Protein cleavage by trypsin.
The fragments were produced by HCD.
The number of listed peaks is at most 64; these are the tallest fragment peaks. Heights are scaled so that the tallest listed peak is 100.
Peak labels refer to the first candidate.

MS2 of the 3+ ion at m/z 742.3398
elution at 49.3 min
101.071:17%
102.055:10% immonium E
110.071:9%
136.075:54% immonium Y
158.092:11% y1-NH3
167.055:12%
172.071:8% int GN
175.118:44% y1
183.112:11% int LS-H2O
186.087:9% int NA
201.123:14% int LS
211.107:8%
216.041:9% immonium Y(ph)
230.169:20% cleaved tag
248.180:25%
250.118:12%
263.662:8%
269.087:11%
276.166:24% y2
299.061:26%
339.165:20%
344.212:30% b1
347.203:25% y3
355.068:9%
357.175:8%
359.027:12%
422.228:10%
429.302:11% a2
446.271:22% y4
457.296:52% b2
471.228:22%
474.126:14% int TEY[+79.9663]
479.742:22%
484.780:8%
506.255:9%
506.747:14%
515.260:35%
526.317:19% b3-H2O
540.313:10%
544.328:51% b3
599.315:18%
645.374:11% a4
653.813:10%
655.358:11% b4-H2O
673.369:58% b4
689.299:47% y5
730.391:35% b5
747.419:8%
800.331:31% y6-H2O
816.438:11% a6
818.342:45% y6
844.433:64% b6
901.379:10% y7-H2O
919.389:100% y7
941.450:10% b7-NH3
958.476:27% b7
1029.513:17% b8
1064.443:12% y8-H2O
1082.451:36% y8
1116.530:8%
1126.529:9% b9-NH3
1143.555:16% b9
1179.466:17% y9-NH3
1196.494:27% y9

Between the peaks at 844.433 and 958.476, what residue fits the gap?
The gap equals 114.043 and corresponds to asparagine (N), which has a residue mass of 114.043.

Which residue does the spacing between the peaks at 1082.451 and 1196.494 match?
Gap 114.043: asparagine (N), residue mass 114.043.

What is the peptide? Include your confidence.
[+229.1629]-NLSEGNNANYTEY[+79.9663]VATR
Certainty: 0.99

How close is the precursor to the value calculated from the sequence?
theoretical_mz=742.3406; error=-1.1 ppm.

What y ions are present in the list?
y1, y2, y3, y4, y5, y6, y7, y8 and y9.

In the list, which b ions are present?
b1, b2, b3, b4, b5, b6, b7, b8 and b9.

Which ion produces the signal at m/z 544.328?
The identity of the m/z 544.328 peak is b3: the first 3 residues (NLS), charge 1+.